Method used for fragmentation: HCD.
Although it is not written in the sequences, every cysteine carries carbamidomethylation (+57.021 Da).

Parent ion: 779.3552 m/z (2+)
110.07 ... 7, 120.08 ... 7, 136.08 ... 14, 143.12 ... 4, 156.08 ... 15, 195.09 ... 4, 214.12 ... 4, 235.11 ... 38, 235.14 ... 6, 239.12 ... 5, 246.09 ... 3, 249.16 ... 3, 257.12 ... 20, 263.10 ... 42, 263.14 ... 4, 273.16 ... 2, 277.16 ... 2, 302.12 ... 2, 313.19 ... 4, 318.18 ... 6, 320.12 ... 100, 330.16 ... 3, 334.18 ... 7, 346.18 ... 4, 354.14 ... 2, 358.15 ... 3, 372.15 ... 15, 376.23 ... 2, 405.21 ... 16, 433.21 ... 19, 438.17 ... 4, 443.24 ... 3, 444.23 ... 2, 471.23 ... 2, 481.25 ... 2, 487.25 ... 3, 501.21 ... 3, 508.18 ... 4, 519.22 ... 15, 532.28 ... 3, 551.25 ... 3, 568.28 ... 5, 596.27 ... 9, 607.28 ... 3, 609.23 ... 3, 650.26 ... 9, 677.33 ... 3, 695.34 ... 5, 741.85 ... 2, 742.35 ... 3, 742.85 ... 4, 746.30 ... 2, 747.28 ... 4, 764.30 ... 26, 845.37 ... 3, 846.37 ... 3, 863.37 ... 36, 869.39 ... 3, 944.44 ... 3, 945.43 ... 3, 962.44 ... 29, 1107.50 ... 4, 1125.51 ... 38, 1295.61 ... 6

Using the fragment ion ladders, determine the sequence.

The 2+ precursor at m/z 779.3552 corresponds to a neutral mass of 1556.696 Da.

y fragments, read from the C-terminus, starting with one water and one proton (19.018):
y1 156.08: +137.06 = H
y2 257.12: +101.04 = T
y3 372.15: +115.03 = D
y4 519.22: +147.07 = F
y5 650.26: +131.04 = M
y6 764.30: +114.04 = N
y7 863.37: +99.07 = V
y8 962.44: +99.07 = V
y9 1125.51: +163.07 = Y
y11 1295.61: +170.10 = maybe A + V, or G + L/I; order not shown
Spacing between the final y ion and MH+: 262.09 = maybe D + F, or M + M; order not shown

b series, N-terminal end first, starting from the mass of a proton (1.007):
b2 263.10: +262.09 = maybe D + F, or M + M; order not shown
b3 320.12: +57.02 = G
b4 433.21: +113.09 = L/I
b5 596.27: +163.06 = Y
b6 695.34: +99.07 = V

Putting the steps together: <262.09>GLYVVNMFDTH. This is not a full sequence. Any L could be I.

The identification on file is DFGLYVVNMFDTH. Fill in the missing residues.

262.09 = DF (calculated 262.095)
The peptide's calculated mass is 1556.697 Da.

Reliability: very strong, 99%
Fragment matches: 156.08 [y1 +H]; 257.12 [y2 +T]; 372.15 [y3 +D]; 519.22 [y4 +F]; 650.26 [y5 +M]; 764.30 [y6 +N]; 863.37 [y7 +V]; 962.44 [y8 +V]; 1125.51 [y9 +Y]; 1295.61 [y11 +GL]; 263.10 [b2 +DF]; 320.12 [b3 +G]; 433.21 [b4 +L]; 596.27 [b5 +Y]; 695.34 [b6 +V]; 239.12 [y2-18]; 354.14 [y3-18]; 501.21 [y4-18]; 746.30 [y6-18]; 747.28 [y6-17]; 845.37 [y7-18]; 944.44 [y8-18]; 1107.50 [y9-18]; 302.12 [b3-18]; 677.33 [b6-18]; 235.11 [a2]; 405.21 [a4]; 568.28 [a5]; 214.12 [internal-VN]; 235.14 [internal-YV-28]; 246.09 [internal-NM]; 249.16 [internal-LY-28]; 263.14 [internal-YV]; 277.16 [internal-LY]; 313.19 [internal-VVN]; 318.18 [internal-FGL]; 334.18 [internal-GLY]; 376.23 [internal-LYV]; 481.25 [internal-FGLY]; 110.07 [imm H]; 120.08 [imm F]; 136.08 [imm Y]; 846.37 [y7-18 isotope]